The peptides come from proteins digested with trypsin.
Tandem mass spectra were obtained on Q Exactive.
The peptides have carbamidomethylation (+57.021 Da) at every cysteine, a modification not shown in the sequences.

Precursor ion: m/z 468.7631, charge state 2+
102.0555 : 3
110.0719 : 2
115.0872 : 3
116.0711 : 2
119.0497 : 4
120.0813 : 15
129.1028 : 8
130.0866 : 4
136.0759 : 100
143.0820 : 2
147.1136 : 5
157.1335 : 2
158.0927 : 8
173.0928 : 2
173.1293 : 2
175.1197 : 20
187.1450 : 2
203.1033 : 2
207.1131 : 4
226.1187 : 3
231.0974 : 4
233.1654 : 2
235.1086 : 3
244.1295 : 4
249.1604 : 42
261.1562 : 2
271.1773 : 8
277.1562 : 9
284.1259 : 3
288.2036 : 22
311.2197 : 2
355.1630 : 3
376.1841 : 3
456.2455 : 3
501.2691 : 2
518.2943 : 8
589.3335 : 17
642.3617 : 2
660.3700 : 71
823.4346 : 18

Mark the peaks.
y1 (175.1197), y2 (288.2036), y4 (518.2943), y5 (589.3335), y6 (660.3700), y7 (823.4346), b2 (277.1562), y1-NH3 (158.0927), y2-NH3 (271.1773), y4-NH3 (501.2691), y6-H2O (642.3617), a2 (249.1604), internal AA-CO (115.0872), internal AA (143.0820), internal AT (173.0928), internal TE-CO (203.1033), internal YA-CO (207.1131), internal AAT-H2O (226.1187), internal TE (231.0974), internal YA (235.1086), internal AAT (244.1295), E immonium (102.0555), Y immonium (136.0759)

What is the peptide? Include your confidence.
LYAATELR [firm, 99%]

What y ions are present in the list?
y1, y2, y4, y5, y6 and y7.

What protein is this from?
Methyltransferase domain-containing protein (HMPREF9195_00649, A0AA87NU20, Treponema medium), residues 208 to 215.